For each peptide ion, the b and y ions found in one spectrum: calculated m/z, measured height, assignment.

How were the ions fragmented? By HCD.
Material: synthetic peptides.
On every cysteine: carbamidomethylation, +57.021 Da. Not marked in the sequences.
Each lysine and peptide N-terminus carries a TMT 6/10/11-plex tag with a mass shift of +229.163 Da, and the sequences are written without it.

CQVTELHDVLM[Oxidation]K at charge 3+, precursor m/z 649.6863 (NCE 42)
376.276 ... 54.0 y(1) / 390.201 ... 24.0 b(1) / 494.278 ... 3.0 y(6)²⁺
518.259 ... 51.0 b(2) / 523.311 ... 15.0 y(2) / 549.284 ... 14.0 b(7)²⁺
606.798 ... 71.0 b(8)²⁺ / 617.328 ... 43.0 b(3) / 636.395 ... 11.0 y(3)
656.332 ... 5.0 b(9)²⁺ / 712.874 ... 1.0 b(10)²⁺ / 718.376 ... 36.0 b(4)
735.464 ... 5.0 y(4) / 847.418 ... 100.0 b(5) / 850.491 ... 6.0 y(5)
960.502 ... 45.0 b(6) / 1212.588 ... 1.0 b(8)

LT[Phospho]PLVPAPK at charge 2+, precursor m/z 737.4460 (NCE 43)
343.254 ... 24.0 b(1) / 376.276 ... 13.0 y(1) / 427.289 ... 13.0 y(6)²⁺
473.328 ... 100.0 y(2) / 524.268 ... 2.0 b(2) / 544.366 ... 8.0 y(3)
641.418 ... 44.0 y(4) / 734.405 ... 1.0 b(4) / 740.487 ... 4.0 y(5)
950.624 ... 3.0 y(7)

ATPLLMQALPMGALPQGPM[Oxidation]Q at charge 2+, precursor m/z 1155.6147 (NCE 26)
391.165 ... 12.0 y(3) / 402.255 ... 2.0 b(2) / 448.186 ... 16.0 y(4)
576.245 ... 1.0 y(5) / 612.392 ... 3.0 b(4) / 673.297 ... 100.0 y(6)
725.476 ... 5.0 b(5) / 786.381 ... 10.0 y(7) / 856.516 ... 5.0 b(6)
914.440 ... 2.0 y(9) / 984.575 ... 6.0 b(7) / 1055.612 ... 15.0 b(8)
1142.533 ... 19.0 y(11) / 1168.696 ... 55.0 b(9) / 1255.617 ... 2.0 y(12)
1396.789 ... 4.0 b(11) / 1453.811 ... 2.0 b(12) / 1524.848 ... 9.0 b(13)
1637.932 ... 29.0 b(14) / 1863.043 ... 2.0 b(16)

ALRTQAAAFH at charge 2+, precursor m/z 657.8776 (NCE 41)
156.077 ... 100.0 y(1) / 301.207 ... 6.0 b(1) / 303.145 ... 13.0 y(2)
374.182 ... 3.0 y(3) / 400.253 ... 1.0 b(5)²⁺ / 414.291 ... 4.0 b(2)
435.772 ... 5.0 b(6)²⁺ / 471.290 ... 13.0 b(7)²⁺ / 506.809 ... 9.0 b(8)²⁺
570.393 ... 2.0 b(3) / 580.343 ... 2.0 b(9)²⁺ / 671.440 ... 2.0 b(4)
870.536 ... 2.0 b(6) / 941.573 ... 6.0 b(7) / 1012.610 ... 7.0 b(8)
1159.678 ... 4.0 b(9)